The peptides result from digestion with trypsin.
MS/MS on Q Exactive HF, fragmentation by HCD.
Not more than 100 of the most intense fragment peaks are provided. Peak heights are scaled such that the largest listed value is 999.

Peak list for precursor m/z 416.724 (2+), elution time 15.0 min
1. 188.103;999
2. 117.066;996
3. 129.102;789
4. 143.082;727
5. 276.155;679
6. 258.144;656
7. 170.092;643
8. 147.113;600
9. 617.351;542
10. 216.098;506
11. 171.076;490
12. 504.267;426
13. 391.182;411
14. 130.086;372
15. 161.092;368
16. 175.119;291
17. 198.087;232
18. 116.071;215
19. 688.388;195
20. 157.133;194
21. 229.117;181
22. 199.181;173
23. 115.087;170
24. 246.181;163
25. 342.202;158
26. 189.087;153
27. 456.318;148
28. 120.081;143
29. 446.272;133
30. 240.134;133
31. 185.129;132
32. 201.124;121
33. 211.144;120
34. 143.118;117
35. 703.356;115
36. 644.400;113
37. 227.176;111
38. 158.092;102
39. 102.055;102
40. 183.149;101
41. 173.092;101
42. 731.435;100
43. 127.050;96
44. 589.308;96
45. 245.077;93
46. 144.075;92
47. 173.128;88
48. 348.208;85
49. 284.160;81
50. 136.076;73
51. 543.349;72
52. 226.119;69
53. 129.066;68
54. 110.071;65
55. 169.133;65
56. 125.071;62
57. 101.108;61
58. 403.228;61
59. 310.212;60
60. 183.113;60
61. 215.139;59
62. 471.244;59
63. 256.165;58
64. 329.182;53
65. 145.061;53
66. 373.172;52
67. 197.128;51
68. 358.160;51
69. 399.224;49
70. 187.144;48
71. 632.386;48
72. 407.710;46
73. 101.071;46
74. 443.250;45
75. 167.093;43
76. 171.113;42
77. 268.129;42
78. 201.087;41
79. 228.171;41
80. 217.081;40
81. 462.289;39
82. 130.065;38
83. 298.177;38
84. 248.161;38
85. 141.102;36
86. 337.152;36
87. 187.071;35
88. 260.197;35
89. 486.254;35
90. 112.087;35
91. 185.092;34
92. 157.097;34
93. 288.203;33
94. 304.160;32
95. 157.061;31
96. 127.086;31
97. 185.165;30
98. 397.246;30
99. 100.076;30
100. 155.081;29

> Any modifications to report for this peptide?
Modified: yes (carbamidomethylation on the N-terminus).

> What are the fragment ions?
[(101.108, "immonium K"), (102.055, "immonium E"), (117.066, "a1"), (129.102, "y1-H2O"), (130.086, "y1-NH3"), (145.061, "b1"), (147.113, "y1"), (157.133, "internal AL-CO"), (185.129, "internal AL"), (188.103, "a2"), (198.087, "b2-H2O"), (199.181, "internal LL-CO"), (201.124, "internal LD-CO"), (216.098, "b2"), (217.081, "internal DE-CO"), (227.176, "internal LL"), (229.117, "internal LD"), (245.077, "internal DE"), (258.144, "y2-H2O"), (276.155, "y2"), (329.182, "b3"), (342.202, "internal LLD"), (358.160, "internal LDE"), (373.172, "y3-H2O"), (391.182, "y3"), (471.244, "internal LLDE"), (486.254, "y4-H2O"), (504.267, "y4"), (617.351, "y5"), (688.388, "y6")]

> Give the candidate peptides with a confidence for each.
(cam)-SALLDEK
Estimated confidence: strong, 90%

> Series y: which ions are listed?
y1, y2, y3, y4, y5 and y6.